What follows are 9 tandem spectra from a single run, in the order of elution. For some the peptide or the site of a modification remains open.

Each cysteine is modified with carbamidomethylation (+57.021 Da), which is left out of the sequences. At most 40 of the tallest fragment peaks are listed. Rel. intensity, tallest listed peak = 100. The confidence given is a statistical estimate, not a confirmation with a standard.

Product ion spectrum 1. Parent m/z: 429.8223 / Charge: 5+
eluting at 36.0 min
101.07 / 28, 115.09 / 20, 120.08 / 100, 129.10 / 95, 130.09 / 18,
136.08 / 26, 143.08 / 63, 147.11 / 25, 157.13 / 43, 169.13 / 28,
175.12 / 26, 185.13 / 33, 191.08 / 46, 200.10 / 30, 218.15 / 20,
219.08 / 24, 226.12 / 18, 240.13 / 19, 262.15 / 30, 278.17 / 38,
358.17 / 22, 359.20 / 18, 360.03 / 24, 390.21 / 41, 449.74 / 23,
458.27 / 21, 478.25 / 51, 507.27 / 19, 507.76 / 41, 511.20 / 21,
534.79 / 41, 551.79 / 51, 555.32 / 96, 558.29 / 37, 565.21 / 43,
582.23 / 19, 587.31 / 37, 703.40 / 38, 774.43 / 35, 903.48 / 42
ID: no peptide assigned

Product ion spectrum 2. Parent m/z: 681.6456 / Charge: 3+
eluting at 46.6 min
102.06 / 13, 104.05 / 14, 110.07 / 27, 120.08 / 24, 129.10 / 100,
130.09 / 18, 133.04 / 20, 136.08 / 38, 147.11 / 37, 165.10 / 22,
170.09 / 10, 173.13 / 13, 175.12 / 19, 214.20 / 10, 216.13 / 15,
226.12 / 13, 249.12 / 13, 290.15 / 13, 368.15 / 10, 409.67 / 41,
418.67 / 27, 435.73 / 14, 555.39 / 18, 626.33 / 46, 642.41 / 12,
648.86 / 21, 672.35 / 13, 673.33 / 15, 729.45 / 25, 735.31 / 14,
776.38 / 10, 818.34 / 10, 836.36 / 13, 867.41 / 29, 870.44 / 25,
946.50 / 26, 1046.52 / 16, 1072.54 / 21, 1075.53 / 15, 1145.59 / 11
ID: no reliable match

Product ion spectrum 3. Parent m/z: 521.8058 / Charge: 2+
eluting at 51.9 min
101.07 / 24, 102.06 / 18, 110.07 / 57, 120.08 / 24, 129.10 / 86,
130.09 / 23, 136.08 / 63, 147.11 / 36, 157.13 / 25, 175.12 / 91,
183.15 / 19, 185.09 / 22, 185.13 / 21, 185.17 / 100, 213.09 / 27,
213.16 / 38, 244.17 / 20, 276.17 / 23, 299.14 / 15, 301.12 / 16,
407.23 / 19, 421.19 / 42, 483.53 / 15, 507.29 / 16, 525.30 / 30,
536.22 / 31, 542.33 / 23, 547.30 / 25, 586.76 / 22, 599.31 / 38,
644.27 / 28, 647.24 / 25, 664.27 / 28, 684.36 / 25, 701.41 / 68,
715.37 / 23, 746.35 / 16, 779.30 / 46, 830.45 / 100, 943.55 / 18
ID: VLEGPRPFK (85%)
Labelled peaks: 102.06 -> imm E, 120.08 -> imm F, 129.10 -> y1-H2O, 130.09 -> y1-NH3, 147.11 -> y1, 185.17 -> a2, 213.16 -> b2, 701.41 -> y6, 830.45 -> y7, 943.55 -> y8

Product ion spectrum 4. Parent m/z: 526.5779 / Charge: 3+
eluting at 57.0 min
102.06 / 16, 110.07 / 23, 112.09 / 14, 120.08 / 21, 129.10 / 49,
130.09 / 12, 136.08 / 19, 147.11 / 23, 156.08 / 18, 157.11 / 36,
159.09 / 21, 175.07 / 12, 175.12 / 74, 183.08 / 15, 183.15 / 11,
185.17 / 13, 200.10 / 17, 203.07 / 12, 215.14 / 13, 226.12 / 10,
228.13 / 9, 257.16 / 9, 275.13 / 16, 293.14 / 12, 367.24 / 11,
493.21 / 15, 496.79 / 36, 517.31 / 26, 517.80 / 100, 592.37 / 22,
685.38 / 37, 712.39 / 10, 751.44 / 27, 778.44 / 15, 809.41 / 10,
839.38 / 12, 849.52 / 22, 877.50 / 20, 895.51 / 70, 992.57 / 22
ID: AQQSAIEEEVAEHH (80%)
Labelled peaks: 102.06 -> imm E, 110.07 -> imm H, 156.08 -> y1, 183.08 -> b2-NH3, 200.10 -> b2, 275.13 -> y2-H2O, 293.14 -> y2, 493.21 -> y4, 839.38 -> b8-H2O

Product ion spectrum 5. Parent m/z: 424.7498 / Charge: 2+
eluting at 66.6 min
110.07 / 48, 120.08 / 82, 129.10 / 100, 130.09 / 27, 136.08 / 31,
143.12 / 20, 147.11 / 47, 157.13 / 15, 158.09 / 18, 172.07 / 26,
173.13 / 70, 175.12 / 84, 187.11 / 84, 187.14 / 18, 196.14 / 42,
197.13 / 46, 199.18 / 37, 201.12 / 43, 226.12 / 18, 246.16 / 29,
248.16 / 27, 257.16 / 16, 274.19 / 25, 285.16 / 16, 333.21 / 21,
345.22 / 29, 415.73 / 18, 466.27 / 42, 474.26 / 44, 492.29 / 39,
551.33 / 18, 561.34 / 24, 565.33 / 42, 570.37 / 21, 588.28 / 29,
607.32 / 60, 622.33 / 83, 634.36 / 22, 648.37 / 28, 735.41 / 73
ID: LSALMSVK (75%)
Labelled peaks: 129.10 -> y1-H2O, 130.09 -> y1-NH3, 147.11 -> y1, 173.13 -> a2, 201.12 -> b2, 333.21 -> y3, 648.37 -> y6, 735.41 -> y7

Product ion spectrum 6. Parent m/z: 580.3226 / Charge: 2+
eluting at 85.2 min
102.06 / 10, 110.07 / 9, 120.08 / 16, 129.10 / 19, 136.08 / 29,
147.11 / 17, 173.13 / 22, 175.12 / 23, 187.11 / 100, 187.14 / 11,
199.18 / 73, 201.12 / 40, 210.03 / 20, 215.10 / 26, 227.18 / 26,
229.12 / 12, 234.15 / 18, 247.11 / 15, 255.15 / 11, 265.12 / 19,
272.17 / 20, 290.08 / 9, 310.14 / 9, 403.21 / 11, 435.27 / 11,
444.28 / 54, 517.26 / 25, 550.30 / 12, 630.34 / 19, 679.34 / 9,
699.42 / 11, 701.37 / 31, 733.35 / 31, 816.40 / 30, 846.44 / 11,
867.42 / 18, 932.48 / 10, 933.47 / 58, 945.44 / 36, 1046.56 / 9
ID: LLSLCEPISK (99%)
Labelled peaks: 102.06 -> imm E, 129.10 -> y1-H2O, 147.11 -> y1, 199.18 -> a2, 227.18 -> b2, 234.15 -> y2, 444.28 -> y4, 733.35 -> y6, 846.44 -> y7, 933.47 -> y8, 1046.56 -> y9

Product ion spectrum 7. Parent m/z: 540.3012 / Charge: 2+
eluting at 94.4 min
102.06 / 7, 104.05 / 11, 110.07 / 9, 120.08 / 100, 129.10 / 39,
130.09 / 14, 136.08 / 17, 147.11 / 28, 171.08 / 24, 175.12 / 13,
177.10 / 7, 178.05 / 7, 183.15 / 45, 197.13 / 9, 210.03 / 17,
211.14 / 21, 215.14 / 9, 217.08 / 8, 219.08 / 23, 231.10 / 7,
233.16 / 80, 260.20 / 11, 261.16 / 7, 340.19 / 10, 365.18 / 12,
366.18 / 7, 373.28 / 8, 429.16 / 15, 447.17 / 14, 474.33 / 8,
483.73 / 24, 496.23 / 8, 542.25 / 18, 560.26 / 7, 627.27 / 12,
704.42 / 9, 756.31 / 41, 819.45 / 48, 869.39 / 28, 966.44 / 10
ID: unidentified

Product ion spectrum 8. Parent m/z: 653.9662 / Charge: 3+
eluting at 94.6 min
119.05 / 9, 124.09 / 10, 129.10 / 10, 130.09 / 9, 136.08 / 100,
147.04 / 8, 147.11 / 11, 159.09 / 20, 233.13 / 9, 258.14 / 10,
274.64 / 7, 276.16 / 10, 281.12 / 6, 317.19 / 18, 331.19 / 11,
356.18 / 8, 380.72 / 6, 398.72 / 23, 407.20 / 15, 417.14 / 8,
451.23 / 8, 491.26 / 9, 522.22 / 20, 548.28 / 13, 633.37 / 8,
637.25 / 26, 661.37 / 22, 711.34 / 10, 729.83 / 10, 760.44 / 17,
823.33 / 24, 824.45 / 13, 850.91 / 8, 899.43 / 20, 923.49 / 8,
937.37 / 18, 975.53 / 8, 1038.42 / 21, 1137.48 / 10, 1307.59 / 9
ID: unknown

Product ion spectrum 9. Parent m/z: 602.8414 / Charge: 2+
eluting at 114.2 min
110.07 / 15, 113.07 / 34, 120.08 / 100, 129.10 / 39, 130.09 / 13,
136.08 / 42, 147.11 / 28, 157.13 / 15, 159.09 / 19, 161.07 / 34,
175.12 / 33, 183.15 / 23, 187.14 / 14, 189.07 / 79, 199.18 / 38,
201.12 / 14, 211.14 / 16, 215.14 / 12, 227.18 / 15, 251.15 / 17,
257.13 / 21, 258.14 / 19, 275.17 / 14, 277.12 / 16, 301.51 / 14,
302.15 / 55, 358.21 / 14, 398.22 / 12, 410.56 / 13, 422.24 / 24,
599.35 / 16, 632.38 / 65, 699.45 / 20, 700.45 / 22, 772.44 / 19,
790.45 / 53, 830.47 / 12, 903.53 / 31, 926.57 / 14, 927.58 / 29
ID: no confident match

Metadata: The sample analysed here came from Dreissena rostriformis bugensis. Experimental condition: material: digestive gland. Peptides were generated by digestion with trypsin. Spectrometer: Q Exactive HF-X.